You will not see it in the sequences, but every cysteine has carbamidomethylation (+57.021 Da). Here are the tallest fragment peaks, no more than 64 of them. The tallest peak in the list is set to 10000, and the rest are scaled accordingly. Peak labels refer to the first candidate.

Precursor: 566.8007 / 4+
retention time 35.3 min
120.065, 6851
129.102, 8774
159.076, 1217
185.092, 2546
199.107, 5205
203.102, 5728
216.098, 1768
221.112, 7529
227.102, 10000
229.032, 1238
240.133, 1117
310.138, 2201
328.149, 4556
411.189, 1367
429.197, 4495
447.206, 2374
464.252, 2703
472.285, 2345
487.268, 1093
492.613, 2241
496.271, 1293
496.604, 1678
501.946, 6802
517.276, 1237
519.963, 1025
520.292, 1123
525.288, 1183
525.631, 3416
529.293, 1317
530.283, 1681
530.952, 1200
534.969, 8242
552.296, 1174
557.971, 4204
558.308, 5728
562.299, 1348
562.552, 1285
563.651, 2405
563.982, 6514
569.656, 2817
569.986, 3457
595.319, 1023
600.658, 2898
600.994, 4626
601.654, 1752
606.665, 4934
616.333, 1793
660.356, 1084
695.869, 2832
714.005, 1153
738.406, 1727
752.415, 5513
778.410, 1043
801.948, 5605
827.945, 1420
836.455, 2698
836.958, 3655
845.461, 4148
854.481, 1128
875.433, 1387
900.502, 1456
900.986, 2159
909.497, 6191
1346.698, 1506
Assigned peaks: 120.065 (y1); 199.107 (internal PE-CO); 203.102 (y2-H2O); 216.098 (internal QS); 221.112 (y2); 227.102 (internal PE); 240.133 (b2-NH3); 310.138 (internal PET-H2O); 328.149 (internal PET); 429.197 (y4-H2O); 447.206 (y4); 464.252 (b13+++); 472.285 (b4); 501.946 (b14+++); 534.969 (b15+++); 562.299 (p-H2O++++); 562.552 (p-H2O++++ M+1); 563.982 (b16+++); 606.665 (b17+++); 660.356 (b12++); 695.869 (b13++); 752.415 (b14++); 801.948 (b15++); 836.455 (b16-H2O++); 836.958 (b16-NH3++); 845.461 (b16++); 900.986 (b17-NH3++); 909.497 (b17++)
Potential peptides:
1) KQSKPGEDLKHAALVSQPETT	highly likely
Mods: none; Share of listed intensity explained: 61%; Bonds covered: 9 of 20; Protein match: Microtubule-associated protein 2 (MAP2, P11137); Residues: 184-204; Measured neutral mass: 2263.174 Da; Order not shown by the fragments: K1-K4, P5-A12, P18-E19

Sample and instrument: The sample analysed here came from Homo sapiens. Conditions of this sample: material: frontal cortex; clinical group: Alzheimer's disease. The digestion used Lys-N. These are HCD spectra acquired on Orbitrap Eclipse.